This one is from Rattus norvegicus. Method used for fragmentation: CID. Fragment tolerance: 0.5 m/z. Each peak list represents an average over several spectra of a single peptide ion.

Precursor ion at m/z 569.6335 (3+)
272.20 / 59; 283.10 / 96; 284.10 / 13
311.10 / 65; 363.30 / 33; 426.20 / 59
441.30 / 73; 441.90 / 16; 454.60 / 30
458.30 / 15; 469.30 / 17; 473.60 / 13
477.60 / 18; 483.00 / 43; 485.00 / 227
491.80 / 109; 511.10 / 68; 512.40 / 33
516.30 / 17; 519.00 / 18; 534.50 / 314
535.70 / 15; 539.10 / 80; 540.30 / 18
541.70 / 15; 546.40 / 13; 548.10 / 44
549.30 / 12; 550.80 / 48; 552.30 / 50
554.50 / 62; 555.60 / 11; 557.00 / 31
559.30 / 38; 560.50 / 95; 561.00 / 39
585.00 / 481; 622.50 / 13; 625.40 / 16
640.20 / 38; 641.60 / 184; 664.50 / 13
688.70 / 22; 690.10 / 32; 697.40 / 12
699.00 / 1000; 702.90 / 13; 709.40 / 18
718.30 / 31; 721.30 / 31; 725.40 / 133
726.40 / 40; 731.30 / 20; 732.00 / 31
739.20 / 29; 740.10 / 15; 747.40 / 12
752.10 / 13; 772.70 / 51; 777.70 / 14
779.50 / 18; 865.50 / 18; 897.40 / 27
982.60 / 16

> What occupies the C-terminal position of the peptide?
R, arginine.

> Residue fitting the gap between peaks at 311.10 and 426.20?
Peak-to-peak difference 115.10; matches aspartate (D), residue mass 115.03.

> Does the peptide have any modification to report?
Negative.

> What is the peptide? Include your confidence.
#1 YFDITVSRPGLGEPR	0.99

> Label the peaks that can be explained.
272.20 (y2+), 283.10 (a2+), 311.10 (b2+), 363.30 (y7++), 426.20 (b3+), 485.00 (y9++), 491.80 (b8++), 534.50 (y10++), 539.10 (b4+), 560.50 (b10-NH3++), 585.00 (y11++), 640.20 (b5+), 641.60 (y12++), 699.00 (y13++), 718.30 (b13++), 721.30 (b6-H2O+), 725.40 (y7+), 726.40 (y7+ iso1)